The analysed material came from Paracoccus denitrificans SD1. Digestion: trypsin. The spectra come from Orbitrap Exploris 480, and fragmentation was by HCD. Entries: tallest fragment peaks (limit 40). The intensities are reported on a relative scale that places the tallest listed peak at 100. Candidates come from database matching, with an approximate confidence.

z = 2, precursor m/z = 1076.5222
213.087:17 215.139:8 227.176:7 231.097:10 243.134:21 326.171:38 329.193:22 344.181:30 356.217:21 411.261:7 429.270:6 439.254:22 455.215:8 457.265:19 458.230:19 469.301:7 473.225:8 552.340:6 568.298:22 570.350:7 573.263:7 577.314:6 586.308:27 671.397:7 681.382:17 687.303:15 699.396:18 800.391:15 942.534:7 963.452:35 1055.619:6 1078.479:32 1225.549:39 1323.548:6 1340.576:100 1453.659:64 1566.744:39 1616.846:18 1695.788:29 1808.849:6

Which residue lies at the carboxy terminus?
R, that is, arginine.

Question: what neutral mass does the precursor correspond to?
That works out to 2151.030 Da: (m/z − 1.00728) × 2.

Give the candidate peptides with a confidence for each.
1) ETLLELIDFDYLNDEGPR	99%

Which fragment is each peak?
b2-H2O = 213.087, internal TL = 215.139, internal LL = 227.176, b2 = 231.097, internal LE = 243.134, b3-H2O = 326.171, y3 = 329.193, b3 = 344.181, internal LLE = 356.217, a4 = 429.270, b4-H2O = 439.254, b4 = 457.265, internal LLEL = 469.301, b5-H2O = 568.298, y5 = 573.263, b5 = 586.308, a6 = 671.397, b6-H2O = 681.382, y6 = 687.303, b6 = 699.396, y7 = 800.391, y8 = 963.452, y9 = 1078.479, y10 = 1225.549, y11-NH3 = 1323.548, y11 = 1340.576, y12 = 1453.659, y13 = 1566.744, y14 = 1695.788

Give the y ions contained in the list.
y3, y5, y6, y7, y8, y9, y10, y11, y12, y13 and y14.